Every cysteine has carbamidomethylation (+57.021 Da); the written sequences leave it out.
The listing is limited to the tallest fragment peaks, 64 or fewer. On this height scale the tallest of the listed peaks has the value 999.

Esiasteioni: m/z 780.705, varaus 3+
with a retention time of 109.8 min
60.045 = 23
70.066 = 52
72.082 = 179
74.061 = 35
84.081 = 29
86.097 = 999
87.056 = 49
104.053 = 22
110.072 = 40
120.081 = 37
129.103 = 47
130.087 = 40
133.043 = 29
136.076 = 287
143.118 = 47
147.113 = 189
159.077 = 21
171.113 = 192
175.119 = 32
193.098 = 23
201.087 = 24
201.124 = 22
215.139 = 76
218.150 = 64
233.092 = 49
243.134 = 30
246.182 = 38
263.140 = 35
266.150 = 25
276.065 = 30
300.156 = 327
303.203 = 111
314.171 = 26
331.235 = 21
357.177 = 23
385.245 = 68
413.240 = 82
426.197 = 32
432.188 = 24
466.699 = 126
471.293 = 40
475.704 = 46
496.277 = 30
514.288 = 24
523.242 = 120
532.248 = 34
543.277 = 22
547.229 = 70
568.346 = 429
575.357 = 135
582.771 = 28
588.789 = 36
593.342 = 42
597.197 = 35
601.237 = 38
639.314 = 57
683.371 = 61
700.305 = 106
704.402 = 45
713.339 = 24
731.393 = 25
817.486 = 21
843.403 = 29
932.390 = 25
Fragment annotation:
| m/z | ion |
|---|---|
| 147.11 | y1 +K |
| 74.06 | y1^2 |
| 246.18 | y2 +V |
| 303.20 | y3 +G |
| 471.29 | y5 +PA |
| 568.35 | y6 +P |
| 683.37 | y7 +D |
| 843.40 | y8 +C |
| 582.77 | y11^2 +TGY |
| 601.24 | b6 |
| 700.31 | b7 +V |
| 432.19 | b8^2 +Y |
| 475.70 | b9^2 +S |
| 532.25 | b10^2 +L |
| 588.79 | b11^2 +L |
| 639.31 | b12^2 +T |
| 129.10 | y1-H2O |
| 130.09 | y1-NH3 |
| 932.39 | b9-H2O |
| 466.70 | b9-H2O^2 |
| 523.24 | b10-H2O^2 |
| 159.08 | TG internal |
| 201.12 | SL internal |
| 215.14 | LT internal |
| 263.14 | YV internal |
| 266.15 | PPA internal |
| 276.07 | CD internal |
| 385.25 | LLTG internal |
| 60.05 | S immonium |
| 70.07 | P immonium |
| 72.08 | V immonium |
| 84.08 | K-NH3 immonium |
| 86.10 | L/I immonium |
| 110.07 | H immonium |
| 133.04 | C(cam) immonium |
| 136.08 | Y immonium |
ID: HGGADYVYSLLTGYCDPPAGVK - almost certain, 99%
Elemental formula: C105H154N26O33S
Calculated mass: 2339.0892 Da
Intensity explained: 70%
Source protein: quinol--cytochrome-c reductase (CNAG_05909, J9VUE0)
Position in protein: 192-213
Taxon: Cryptococcus neoformans
Measured neutral mass: 2339.093 Da
Residues whose order the peaks leave open: H1-Y6, G13-Y14, P18-A19

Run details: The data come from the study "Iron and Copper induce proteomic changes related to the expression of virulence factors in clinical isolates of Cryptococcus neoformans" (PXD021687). The sample derives from Cryptococcus neoformans VNI. Recorded for this sample: strain: clinical isolate 2807 (VNI); material: cytoplasmic protein extract of yeast cells; medium: minimal medium. Peptides were produced with trypsin as the protease. Mass spectrometer: Q Exactive HF.